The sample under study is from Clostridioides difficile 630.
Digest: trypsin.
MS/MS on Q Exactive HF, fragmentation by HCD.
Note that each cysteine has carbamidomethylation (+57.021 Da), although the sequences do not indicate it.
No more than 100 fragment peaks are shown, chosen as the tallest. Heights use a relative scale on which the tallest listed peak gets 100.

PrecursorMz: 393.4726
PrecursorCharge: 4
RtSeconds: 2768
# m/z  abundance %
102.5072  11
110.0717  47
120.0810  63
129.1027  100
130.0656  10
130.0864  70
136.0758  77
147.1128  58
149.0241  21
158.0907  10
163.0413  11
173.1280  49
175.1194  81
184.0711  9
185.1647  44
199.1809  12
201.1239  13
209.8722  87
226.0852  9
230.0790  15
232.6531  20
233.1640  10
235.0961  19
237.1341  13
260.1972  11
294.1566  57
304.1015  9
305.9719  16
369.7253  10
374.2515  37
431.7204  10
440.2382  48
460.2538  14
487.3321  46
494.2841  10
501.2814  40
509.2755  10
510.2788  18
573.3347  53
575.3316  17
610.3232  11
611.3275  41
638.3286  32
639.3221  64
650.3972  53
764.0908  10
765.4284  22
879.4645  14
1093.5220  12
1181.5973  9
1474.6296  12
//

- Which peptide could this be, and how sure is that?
  GVHVVTVNDYLAKR
Est. probability: 99%

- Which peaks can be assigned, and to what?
  110.07 (H immonium) | 129.10 (a2) | 136.08 (Y immonium) | 158.09 (y1-NH3) | 173.13 (VT-CO internal) | 175.12 (y1) | 201.12 (VT internal) | 230.08 (ND internal) | 237.13 (VH internal) | 294.16 (b3) | 374.25 (y3) | 431.72 (y7-NH3^2) | 440.24 (y7^2) | 487.33 (y4) | 575.33 (b6-H2O) | 650.40 (y5) | 765.43 (y6) | 879.46 (y7)

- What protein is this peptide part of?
  Protein translocase subunit SecA 1 (secA1, Q18CN0), residues 123 to 136.

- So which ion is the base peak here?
  At m/z 129.1027: a2, corresponding to the first 2 residues (GV), charge 1+, minus CO.

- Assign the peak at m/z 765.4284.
  It is y6 at m/z 765.4284: the last 6 residues (DYLAKR), charge 1+.

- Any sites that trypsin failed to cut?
  The sequence shows 1: after K13.